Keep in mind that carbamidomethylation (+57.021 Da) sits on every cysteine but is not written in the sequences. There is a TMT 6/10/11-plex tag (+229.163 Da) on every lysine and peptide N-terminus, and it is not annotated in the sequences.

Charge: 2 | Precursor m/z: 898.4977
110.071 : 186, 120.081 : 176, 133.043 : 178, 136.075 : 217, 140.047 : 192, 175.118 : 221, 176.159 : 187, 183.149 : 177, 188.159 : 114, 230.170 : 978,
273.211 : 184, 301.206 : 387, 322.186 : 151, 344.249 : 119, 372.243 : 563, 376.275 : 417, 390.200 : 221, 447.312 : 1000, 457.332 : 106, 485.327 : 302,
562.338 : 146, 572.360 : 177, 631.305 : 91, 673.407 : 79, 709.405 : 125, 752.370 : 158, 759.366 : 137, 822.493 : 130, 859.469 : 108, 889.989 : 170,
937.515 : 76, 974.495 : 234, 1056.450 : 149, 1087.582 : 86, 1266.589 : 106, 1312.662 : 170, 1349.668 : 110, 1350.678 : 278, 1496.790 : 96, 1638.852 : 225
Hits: {"AALSTAN[+0.9840]DIFDAK": "98%"}
PTMs: deamidation on N7
Calculated monoisotopic mass: 1794.9769 Da
From protein: Uncharacterized protein (NEMVEDRAFT_v1g207295, A7S5X4)
Species: Nematostella vectensis
Neutral mass: 1794.981 Da
Order not fixed by the main ion series: A6-N7
Peak annotations:
  447.312 y2
  230.170 intact tag
  372.243 b2
  376.275 y1
  301.206 b1
  485.327 b3
  974.495 b8
  273.211 a1
  572.360 b4
  120.081 imm F
  562.338 y3
  822.493 y5
  709.405 y4
  344.249 a2
  1349.668 b11
  859.469 b7
  457.332 a3
  1087.582 b9
  673.407 b5
  937.515 y6

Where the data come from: Biological source: Nematostella vectensis. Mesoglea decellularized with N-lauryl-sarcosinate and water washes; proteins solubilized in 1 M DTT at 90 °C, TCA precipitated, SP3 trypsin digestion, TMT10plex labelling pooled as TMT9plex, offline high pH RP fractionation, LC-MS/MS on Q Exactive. Sample conditions: material: decellularized mesoglea (extracellular matrix). Protease for the digest: trypsin. Measured on Q Exactive.